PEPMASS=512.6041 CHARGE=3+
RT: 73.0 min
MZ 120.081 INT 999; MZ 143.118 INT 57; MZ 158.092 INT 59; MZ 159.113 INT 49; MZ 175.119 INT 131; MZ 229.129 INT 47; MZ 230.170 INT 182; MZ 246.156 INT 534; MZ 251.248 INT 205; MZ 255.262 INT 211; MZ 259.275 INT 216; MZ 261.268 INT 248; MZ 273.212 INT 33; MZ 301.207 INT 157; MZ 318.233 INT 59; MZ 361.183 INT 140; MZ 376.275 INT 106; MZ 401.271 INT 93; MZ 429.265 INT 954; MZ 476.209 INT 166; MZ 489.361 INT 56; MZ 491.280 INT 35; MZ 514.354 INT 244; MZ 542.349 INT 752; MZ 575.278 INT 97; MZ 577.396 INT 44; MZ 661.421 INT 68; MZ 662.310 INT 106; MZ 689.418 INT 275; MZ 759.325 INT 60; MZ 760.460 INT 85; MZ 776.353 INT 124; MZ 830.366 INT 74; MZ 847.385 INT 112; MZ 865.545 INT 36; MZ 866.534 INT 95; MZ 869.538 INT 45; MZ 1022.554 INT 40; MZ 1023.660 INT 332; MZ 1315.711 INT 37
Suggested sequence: [TMT6plex]-AQIFANSVDN[Deamidated]AR (prob. 0.99)
Modifications: a TMT 6/10/11-plex tag on the N-terminus and deamidation on N10
Chemical formula: C63[13C]4H107N18[15N]O22
Matched intensity: 75%
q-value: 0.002
Protein match: Keratin, type I cytoskeletal 18 (Krt18, P05784)
Position in protein: 131-142
Taxon: Mus musculus
Measured neutral mass: 1534.790 Da
Identified fragments: 120.081: imm. F, 158.092: y1-NH3, 175.119: y1, 229.129: y2-NH3, 230.170: cleaved tag, 246.156: y2, 273.212: a1, 301.207: b1, 361.183: y3, 401.271: a2, 429.265: b2, 476.209: y4, 514.354: a3, 542.349: b3, 575.278: y5, 661.421: a4, 662.310: y6, 689.418: b4, 759.325: y7-NH3, 760.460: b5, 776.353: y7, 830.366: y8-NH3, 847.385: y8

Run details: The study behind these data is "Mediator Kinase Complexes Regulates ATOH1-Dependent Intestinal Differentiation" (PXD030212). Origin (species): Mus musculus. Recorded for this sample: material: small intestinal organoids. Proteins were cut into peptides with trypsin. Measurements were performed with Orbitrap Exploris 480 as the instrument.